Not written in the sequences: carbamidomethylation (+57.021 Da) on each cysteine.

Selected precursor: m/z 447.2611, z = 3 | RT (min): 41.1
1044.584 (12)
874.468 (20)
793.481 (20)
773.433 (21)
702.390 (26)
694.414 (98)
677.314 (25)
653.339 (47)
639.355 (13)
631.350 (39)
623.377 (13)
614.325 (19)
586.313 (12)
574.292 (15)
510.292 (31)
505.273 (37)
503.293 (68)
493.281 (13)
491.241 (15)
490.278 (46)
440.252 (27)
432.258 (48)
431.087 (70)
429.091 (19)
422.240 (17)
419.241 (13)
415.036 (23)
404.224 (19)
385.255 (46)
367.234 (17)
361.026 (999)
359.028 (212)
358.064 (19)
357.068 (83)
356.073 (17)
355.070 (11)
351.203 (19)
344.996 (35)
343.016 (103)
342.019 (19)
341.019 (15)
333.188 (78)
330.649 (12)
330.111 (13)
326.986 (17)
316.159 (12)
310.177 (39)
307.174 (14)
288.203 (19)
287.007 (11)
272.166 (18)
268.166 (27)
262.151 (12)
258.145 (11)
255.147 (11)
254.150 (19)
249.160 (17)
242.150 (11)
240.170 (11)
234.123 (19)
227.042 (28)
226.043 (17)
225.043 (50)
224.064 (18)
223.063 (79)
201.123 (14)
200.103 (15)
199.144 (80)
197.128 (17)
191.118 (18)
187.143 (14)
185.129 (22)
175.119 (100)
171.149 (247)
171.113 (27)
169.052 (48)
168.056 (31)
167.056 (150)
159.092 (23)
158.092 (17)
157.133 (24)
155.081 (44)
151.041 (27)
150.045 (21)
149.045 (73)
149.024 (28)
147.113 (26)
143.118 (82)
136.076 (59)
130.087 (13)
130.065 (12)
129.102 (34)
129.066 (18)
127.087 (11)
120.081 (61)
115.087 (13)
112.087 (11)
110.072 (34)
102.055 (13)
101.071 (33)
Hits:
1. VVPGLTAAQAVASR [99%]
Elemental formula: C58H102N18O18 | Calculated monoisotopic mass: 1338.7619 Da | Matched intensity: 19% | Cleavages seen: 11 of 13 | Source protein: Cobalamin biosynthesis protein COBIJ (cobI, Q0RNA7) | Observed mass: 1338.761 Da
Assignments: 101.071 imm Q | 112.087 imm R-NH3 | 158.092 y(1)-NH3 | 171.149 a(2) | 175.119 y(1) | 199.144 b(2) | 262.151 y(2) | 307.174 y(6)-H2O++ | 316.159 y(3)-NH3 | 333.188 y(3) | 432.258 y(4) | 503.293 y(5) | 614.325 y(6)-NH3 | 631.350 y(6) | 702.390 y(7) | 773.433 y(8) | 874.468 y(9) | 1044.584 y(11)
Probably co-isolated: VVAISLYK, 2+, precursor 446.78. Ions: 147.113 y(1) | 310.177 y(2) | 510.292 y(4) | 623.377 y(5) | 694.414 y(6) | 793.481 y(7)

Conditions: The biological material was derived from Frankia alni ACN14a. The sample: strain: ACN14a. The digesting enzyme was trypsin. Mass spectrometer used: Q Exactive.